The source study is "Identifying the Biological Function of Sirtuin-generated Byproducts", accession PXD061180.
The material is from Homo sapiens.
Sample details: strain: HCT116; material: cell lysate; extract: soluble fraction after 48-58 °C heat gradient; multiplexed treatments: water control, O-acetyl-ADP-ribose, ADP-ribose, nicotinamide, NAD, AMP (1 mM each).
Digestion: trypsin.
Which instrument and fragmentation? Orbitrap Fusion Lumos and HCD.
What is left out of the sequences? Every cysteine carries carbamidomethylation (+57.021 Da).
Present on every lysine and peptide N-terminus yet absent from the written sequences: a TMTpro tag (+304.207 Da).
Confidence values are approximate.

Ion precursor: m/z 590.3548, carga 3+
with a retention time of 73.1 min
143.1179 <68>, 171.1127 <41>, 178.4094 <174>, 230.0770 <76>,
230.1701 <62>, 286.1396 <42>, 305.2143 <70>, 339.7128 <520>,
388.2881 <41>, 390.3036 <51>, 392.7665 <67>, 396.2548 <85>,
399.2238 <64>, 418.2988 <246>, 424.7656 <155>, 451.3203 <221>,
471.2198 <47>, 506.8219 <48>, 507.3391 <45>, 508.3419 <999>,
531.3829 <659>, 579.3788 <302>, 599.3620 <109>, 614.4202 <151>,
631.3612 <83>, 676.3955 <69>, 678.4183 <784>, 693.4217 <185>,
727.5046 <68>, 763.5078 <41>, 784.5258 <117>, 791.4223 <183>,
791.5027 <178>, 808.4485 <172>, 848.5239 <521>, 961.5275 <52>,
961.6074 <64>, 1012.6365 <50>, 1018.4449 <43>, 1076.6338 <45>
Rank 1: LLM[Oxidation]LGLDNAGK
Reliability: very high
Alternatives: none
Modifications: oxidation on M3 | Formula: C66[13C]14H139N15[15N]4O22S | Calculated monoisotopic mass: 1768.0414 Da | Precursor mass error: +0.7 ppm | Intensity explained: 78% | Cleavages seen: 10 of 10 | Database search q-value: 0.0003 | Protein: ADP-ribosylation factor-like protein 2 (ARL2, P36404) | Taxon: Homo sapiens | Neutral mass: 1768.043 Da | Stretches of unproven order: none
Fragment matches: 143.1179 = internal LG-CO, 171.1127 = internal LG, 230.0770 = internal DN, 286.1396 = internal GLD, 305.2143 = tag ion, 390.3036 = a1, 399.2238 = internal LGLD, 418.2988 = b1, 451.3203 = y1, 508.3419 = y2, 531.3829 = b2, 579.3788 = y3, 614.4202 = b3-CH4SO, 678.4183 = b3, 693.4217 = y4, 727.5046 = b4-CH4SO, 763.5078 = a4, 784.5258 = b5-CH4SO, 791.4223 = y5-NH3, 791.5027 = b4, 808.4485 = y5, 848.5239 = b5, 961.5275 = y7-NH3, 961.6074 = b6, 1012.6365 = b7-CH4SO, 1076.6338 = b7